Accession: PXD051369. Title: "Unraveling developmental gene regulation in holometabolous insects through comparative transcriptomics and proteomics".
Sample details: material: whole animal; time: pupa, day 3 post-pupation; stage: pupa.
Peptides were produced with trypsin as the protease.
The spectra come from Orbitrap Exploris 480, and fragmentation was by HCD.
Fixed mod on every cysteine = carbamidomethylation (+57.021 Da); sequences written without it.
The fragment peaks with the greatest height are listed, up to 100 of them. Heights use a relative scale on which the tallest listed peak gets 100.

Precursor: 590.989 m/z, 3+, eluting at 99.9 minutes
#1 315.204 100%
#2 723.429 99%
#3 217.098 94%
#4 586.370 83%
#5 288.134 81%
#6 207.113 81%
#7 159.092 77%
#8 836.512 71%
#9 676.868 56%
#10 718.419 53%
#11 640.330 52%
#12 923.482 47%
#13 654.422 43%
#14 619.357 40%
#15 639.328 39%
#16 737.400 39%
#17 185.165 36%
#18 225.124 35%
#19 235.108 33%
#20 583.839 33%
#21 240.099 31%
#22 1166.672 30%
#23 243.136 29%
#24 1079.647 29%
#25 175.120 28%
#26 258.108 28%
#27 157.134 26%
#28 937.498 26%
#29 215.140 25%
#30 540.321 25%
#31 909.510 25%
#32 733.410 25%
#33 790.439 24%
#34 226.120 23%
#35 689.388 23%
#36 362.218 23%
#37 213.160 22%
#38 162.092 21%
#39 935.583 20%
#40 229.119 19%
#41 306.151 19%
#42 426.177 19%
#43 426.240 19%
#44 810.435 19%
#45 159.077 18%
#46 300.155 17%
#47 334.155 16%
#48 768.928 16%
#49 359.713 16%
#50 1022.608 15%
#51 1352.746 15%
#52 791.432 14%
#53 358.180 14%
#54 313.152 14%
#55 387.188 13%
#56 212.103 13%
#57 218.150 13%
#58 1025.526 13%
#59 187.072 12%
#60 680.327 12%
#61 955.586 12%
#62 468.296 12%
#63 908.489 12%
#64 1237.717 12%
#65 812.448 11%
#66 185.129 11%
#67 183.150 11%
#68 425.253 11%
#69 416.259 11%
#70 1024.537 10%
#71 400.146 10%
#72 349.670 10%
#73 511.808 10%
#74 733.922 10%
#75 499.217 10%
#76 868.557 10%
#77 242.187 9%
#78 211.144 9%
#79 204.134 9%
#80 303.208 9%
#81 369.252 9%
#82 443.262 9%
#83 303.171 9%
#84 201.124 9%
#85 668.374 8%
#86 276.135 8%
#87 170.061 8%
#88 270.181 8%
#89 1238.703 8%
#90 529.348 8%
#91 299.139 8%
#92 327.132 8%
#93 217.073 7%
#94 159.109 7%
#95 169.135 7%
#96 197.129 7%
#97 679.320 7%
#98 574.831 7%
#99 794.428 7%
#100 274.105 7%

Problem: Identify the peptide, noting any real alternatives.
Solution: FSALDASGSVLHGLIQR, 99%

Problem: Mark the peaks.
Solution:
internal AL-CO: 157.13
internal SA: 159.08
y1: 175.12
internal AL: 185.13
internal VL-CO: 185.17
internal DA: 187.07
internal LD-CO: 201.12
a2: 207.11
internal VL: 213.16
b2-H2O: 217.10
internal LD: 229.12
b2: 235.11
internal DAS: 274.11
b3-H2O: 288.13
internal ALD: 300.16
y6^2: 362.22
internal SALD: 387.19
y3: 416.26
y8^2: 468.30
y9^2: 511.81
y4: 529.35
y10^2: 540.32
y11-H2O^2: 574.83
y11^2: 583.84
y5: 586.37
y12^2: 619.36
y13^2: 676.87
y6: 723.43
y14^2: 733.41
y15^2: 768.93
y16^2: 812.45
y7: 836.51
y8: 935.58
y9: 1022.61
y10: 1079.65
y11: 1166.67
y12: 1237.72
y13: 1352.75
Likely interfering peptide: EQWFFQPAK (2+, m/z 590.79): y2 218.15, b2 258.11, y3 315.20, y4 443.26, y6 737.40, y7 923.48